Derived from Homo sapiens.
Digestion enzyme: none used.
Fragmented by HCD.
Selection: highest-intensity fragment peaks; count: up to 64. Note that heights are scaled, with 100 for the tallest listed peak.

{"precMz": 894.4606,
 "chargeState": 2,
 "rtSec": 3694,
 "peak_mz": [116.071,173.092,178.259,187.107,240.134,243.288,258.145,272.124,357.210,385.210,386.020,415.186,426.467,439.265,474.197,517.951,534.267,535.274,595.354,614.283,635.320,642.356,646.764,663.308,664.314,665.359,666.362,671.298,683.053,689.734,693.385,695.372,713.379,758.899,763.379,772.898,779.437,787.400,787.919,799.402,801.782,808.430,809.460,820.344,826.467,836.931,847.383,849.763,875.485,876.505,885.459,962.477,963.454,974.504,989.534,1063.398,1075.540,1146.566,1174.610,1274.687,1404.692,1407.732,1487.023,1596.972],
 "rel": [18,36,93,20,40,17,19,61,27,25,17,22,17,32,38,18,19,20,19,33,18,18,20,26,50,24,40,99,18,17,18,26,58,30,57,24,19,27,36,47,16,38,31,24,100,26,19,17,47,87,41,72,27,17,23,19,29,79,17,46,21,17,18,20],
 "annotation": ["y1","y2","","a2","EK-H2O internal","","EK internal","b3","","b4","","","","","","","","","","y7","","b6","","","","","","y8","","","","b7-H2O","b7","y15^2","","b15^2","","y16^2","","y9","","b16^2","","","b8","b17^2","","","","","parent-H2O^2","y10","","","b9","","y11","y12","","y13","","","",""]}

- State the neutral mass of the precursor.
  That works out to 1786.907 Da: (m/z − 1.00728) × 2.

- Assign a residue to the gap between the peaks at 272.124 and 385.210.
  The separation is 113.086, consistent with leucine or isoleucine (L/I) at residue mass 113.084.

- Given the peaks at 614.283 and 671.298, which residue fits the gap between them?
  Observed 57.015, residue mass 57.021, matched to glycine (G).

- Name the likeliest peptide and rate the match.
  VDGLEKAIYKGPGSEAGP
Match probability: 99%

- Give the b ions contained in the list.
  b3, b4, b6, b7, b8, b9, b15, b16 and b17.

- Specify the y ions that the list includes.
  y1, y2, y7, y8, y9, y10, y11, y12, y13, y15 and y16.

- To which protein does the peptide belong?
  Catechol O-methyltransferase (COMT, P21964), residues 254 to 271.

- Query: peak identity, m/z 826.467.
  Identity of m/z 826.467: b8 - the first 8 residues (VDGLEKAI), charge 1+.